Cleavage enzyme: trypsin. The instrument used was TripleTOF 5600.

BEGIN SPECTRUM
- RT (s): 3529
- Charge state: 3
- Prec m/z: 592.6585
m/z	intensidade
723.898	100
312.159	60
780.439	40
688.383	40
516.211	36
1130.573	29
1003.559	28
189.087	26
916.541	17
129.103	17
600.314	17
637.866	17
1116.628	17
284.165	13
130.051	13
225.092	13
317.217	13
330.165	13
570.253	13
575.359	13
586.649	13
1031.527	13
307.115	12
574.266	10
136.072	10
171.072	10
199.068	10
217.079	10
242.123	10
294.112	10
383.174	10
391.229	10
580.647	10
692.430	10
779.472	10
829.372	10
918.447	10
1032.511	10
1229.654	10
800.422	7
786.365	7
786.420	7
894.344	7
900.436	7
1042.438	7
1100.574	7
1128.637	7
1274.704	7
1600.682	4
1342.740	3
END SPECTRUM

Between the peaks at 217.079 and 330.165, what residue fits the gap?
The gap comes to 113.086. The residue that fits is leucine or isoleucine (L/I), residue mass 113.084.

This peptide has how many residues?
Its length is 17 residues.

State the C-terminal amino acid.
Lysine, written K.

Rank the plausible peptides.
  DTIATSALSHSYIVVAK (prob. 0.99)

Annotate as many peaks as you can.
| m/z | ion |
|---|---|
| 129.103 | y1-18 |
| 189.087 | a2 |
| 199.068 | b2-18 |
| 217.079 | b2 |
| 312.159 | b3-18 |
| 317.217 | y3 |
| 330.165 | b3 |
| 586.649 | prec-18^3+ |
| 637.866 | y12^2+ |
| 688.383 | y13^2+ |
| 692.430 | y6 |
| 723.898 | y14^2+ |
| 779.472 | y7 |
| 780.439 | y15^2+ |
| 916.541 | y8 |
| 1003.559 | y9 |
| 1116.628 | y10 |
| 1274.704 | y12 |

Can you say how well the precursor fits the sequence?
Compared with the calculated m/z (592.6561), the error amounts to +4.0 ppm.